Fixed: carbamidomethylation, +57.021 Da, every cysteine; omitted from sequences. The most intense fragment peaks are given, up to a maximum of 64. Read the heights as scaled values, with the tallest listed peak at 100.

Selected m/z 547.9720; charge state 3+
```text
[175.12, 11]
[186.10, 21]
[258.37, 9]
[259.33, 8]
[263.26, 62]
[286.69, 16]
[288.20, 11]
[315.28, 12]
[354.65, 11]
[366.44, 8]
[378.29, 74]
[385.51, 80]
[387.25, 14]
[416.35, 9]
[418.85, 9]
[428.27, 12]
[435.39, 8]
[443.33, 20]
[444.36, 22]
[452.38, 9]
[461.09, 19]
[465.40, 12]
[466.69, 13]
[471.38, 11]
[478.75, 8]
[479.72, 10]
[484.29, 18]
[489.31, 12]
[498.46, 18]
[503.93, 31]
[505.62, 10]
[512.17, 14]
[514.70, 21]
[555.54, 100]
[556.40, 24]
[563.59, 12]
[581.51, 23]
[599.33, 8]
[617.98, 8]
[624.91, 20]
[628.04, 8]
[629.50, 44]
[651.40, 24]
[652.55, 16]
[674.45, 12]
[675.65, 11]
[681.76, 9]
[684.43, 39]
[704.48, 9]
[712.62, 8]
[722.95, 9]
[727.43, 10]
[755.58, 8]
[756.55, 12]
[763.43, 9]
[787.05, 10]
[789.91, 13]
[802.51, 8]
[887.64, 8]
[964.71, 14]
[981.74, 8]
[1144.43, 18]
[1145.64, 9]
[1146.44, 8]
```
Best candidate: GVIGTM[Oxidation]VVNAEGIPIR
Confidence in the match: almost certain
Formula: C71H124N20O22S; Calculated monoisotopic mass: 1640.8920 Da; Backbone bonds with an ion: 10 of 15; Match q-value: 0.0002; From protein: Dynein light chain roadblock-type 2 (DYNLRB2, A0A8D0JX90); Observed mass: 1640.894 Da; Stretches of unproven order: G1-T5, M6-V7
Interpreted peaks: y1+ at 175.12, y2+ at 288.20, y3+ at 385.51, y4+ at 498.46, y5+ at 555.54, y6+ at 684.43, y7+ at 755.58, b5+ at 428.27, b7+ at 674.45, b8++ at 387.25, b9+ at 887.64, b9++ at 444.36, b10++ at 479.72, b13++ at 629.50, b8-H2O++ or y7++ at 378.29, y8++ or b9-H2O++ at 435.39, y5+ iso1 at 556.40

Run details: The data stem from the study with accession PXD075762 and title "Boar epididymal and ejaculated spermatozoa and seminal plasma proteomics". The specimen is from Sus scrofa domesticus. Sample conditions: strain: Pietrain; material: epididymal spermatozoa; health: mature fertile; fraction: gel band 19; extract: SDS extraction, SDS-PAGE in-gel tryptic digest. Digestion protease: trypsin. Fragmentation was carried out by CID, with LTQ Orbitrap Velos as the instrument. Fragment masses are of low resolution, good to about 0.5 m/z.